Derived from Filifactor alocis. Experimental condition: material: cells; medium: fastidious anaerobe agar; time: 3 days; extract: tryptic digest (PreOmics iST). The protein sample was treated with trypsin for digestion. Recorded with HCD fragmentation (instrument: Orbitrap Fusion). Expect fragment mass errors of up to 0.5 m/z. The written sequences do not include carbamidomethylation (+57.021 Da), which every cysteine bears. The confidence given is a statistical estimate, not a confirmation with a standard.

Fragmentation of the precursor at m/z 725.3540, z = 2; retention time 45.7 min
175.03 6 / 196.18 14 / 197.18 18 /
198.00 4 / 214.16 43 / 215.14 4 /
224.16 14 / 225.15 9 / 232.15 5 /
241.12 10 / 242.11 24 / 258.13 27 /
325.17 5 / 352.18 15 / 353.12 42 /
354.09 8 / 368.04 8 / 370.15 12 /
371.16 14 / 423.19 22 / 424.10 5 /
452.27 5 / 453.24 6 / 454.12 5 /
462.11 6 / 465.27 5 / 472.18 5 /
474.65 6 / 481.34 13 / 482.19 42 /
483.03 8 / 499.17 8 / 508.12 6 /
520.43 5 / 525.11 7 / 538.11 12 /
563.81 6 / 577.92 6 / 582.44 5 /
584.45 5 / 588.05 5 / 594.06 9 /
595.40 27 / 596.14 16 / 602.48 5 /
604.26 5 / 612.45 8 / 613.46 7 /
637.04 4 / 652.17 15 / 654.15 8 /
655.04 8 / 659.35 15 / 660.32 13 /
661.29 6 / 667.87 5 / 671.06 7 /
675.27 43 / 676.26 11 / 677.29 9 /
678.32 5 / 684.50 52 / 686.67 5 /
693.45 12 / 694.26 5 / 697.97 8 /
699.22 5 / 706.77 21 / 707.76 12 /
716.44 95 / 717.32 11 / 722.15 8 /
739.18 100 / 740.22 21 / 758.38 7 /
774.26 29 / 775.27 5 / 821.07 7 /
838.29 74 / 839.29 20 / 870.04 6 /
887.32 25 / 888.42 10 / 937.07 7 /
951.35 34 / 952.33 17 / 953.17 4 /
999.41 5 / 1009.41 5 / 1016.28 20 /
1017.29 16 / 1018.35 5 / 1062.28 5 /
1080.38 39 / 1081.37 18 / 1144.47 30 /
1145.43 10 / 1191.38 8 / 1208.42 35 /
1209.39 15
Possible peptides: {"QIQELVSNDTM(+15.99)R": "99%"}
Elemental formula: C58H100N18O23S
Theoretical neutral mass: 1448.6929 Da
Precursor mass error: +0.3 ppm
Share of listed intensity explained: 50%
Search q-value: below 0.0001
Protein match: Glycerol-3-phosphate dehydrogenase [NAD(P)+] (gpsA, D6GPV7)
Location: 161-172
Neutral mass: 1448.693 Da
Residues whose order the peaks leave open: Q1-I2, T10-M11
Peak assignments: 175.03 y1; 423.19 y3; 538.11 y4; 652.17 y5; 739.18 y6; 838.29 y7; 951.35 y8; 1080.38 y9; 1208.42 y10; 242.11 b2; 370.15 b3; 499.17 b4; 722.15 y6-NH3; 1191.38 y10-NH3; 352.18 b3-H2O; 353.12 b3-NH3; 482.19 b4-NH3; 1009.41 b9-H2O; 214.16 a2; 999.41 a9; 716.44 precursor-H2O++; 354.09 b3-NH3 13C; 424.10 y3 13C; 483.03 b4-NH3 13C; 740.22 y6 13C; 839.29 y7 13C; 952.33 y8 13C; 1081.37 y9 13C; 1209.39 y10 13C